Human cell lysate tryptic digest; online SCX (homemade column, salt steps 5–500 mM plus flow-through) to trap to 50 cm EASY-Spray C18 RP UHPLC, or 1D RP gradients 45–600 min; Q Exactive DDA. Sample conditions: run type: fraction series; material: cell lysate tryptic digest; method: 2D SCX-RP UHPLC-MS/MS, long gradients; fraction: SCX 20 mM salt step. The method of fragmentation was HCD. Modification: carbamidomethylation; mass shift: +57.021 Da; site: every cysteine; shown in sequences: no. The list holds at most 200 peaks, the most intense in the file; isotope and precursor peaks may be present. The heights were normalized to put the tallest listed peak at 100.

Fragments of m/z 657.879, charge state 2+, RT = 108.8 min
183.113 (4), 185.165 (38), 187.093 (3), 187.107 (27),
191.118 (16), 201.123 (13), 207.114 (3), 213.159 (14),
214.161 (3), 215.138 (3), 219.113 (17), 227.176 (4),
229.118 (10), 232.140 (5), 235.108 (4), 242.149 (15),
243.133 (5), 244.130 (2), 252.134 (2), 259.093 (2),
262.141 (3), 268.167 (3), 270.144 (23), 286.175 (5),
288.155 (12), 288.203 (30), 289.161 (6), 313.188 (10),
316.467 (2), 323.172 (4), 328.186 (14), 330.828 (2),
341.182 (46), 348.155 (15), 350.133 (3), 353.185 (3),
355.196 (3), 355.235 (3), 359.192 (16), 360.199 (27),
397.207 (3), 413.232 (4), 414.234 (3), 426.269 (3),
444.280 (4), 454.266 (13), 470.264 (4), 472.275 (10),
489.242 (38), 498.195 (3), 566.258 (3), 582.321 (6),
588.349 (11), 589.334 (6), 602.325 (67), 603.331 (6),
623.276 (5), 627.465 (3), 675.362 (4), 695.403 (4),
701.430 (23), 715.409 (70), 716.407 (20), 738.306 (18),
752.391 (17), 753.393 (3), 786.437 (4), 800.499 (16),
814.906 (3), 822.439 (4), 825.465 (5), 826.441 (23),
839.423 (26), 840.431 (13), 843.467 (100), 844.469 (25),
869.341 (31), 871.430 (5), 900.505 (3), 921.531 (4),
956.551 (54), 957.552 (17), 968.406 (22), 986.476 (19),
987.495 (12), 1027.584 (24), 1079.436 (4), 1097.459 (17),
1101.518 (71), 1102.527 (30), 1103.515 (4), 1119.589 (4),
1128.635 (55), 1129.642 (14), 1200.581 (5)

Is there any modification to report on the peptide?
Yes; deamidation on Q9.

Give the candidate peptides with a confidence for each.
SVTALQLLQ(+0.98)ANR (confident)

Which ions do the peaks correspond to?
internal-VT-H2O = 183.11 | b2 = 187.11 | internal-VT = 201.12 | internal-LQ(+0.98)-CO = 215.14 | internal-LL = 227.18 | internal-LQ = 242.15 | internal-LQ(+0.98) = 243.13 | internal-TAL-H2O = 268.17 | b3-H2O = 270.14 | internal-TAL = 286.18 | b3 = 288.16 | b3 iso1 = 289.16 | internal-ALQ = 313.19 | b4-H2O = 341.18 | internal-LQL = 355.24 | b4 = 359.19 | y3 = 360.20 | internal-TALQ = 414.23 | internal-ALQL = 426.27 | a5 = 444.28 | b5-H2O = 454.27 | y8-NH3^2 = 470.26 | b5 = 472.28 | y4 = 489.24 | b6-H2O = 582.32 | y5 = 602.33 | y5 iso1 = 603.33 | b7-H2O = 695.40 | y6 = 715.41 | y6 iso1 = 716.41 | y7-NH3 = 826.44 | y7 = 843.47 | y7 iso1 = 844.47 | y8 = 956.55 | y8 iso1 = 957.55 | y9 = 1027.58 | y10 = 1128.64 | y10 iso1 = 1129.64